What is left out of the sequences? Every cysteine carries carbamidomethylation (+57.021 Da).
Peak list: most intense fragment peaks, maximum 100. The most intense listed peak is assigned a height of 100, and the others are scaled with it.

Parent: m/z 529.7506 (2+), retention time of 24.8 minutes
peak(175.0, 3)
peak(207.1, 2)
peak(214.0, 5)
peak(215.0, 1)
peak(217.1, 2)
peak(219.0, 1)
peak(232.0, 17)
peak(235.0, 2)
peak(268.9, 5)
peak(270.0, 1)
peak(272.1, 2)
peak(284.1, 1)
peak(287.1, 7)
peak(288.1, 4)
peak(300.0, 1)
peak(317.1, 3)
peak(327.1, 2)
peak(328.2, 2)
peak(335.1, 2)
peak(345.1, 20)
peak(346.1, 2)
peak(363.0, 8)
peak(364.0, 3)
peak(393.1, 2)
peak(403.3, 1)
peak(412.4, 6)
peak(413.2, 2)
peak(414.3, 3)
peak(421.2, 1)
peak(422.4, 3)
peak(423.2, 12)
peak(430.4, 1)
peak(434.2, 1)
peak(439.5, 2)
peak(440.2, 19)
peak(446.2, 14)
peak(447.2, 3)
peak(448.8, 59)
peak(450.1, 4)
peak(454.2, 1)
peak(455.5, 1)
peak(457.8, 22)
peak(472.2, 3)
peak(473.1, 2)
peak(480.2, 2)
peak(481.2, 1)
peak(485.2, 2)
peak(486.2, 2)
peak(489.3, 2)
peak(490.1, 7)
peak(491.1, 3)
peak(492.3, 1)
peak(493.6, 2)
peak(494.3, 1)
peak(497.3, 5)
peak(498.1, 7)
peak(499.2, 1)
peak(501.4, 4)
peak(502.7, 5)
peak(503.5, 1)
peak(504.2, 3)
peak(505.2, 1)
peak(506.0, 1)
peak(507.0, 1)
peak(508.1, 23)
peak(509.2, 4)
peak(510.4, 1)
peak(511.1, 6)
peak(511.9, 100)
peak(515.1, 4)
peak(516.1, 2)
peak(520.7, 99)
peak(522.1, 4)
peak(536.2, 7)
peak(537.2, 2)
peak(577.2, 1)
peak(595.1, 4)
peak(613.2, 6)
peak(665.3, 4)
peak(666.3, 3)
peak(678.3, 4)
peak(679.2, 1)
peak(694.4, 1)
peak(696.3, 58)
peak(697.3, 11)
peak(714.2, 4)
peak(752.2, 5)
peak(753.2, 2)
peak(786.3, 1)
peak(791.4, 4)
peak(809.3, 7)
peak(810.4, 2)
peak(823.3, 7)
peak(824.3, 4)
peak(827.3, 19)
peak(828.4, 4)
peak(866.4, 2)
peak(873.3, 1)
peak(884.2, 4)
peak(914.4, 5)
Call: GSSMYSTLGR - confident
Mods: none | Chemical formula: C43H71N13O16S | Calculated monoisotopic mass: 1057.4862 Da | Error: +0.4 ppm | Intensity explained: 56% | Cleavages seen: 5 of 9 | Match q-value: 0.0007 | Order not fixed by the main ion series: G1-S2, S3-M4, Y5-S6, L8-G9
Ion assignments:
175.0  y1
232.0  b3 or y2
335.1  a4
345.1  b4-H2O or y3
363.0  b4
364.0  b4 M+1
446.2  y4
447.2  y4 M+1
448.8  y8-H2O²⁺
457.8  y8²⁺
498.1  a5
508.1  b5-H2O
509.2  b5-H2O M+1
515.1  y5-H2O
516.1  y5-H2O M+1
520.7  precursor-H2O²⁺
595.1  b6-H2O
613.2  b6
678.3  y6-H2O
679.2  y6-H2O M+1
696.3  y6
697.3  y6 M+1
714.2  b7
827.3  y7 or b8
884.2  b9
914.4  y8

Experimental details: Recorded for this sample: run type: standard; material: synthetic tryptic peptide pool. Setup: Orbitrap Fusion ETD, CID. Fragment masses are of low resolution, good to about 0.5 m/z. Material: synthetic peptides.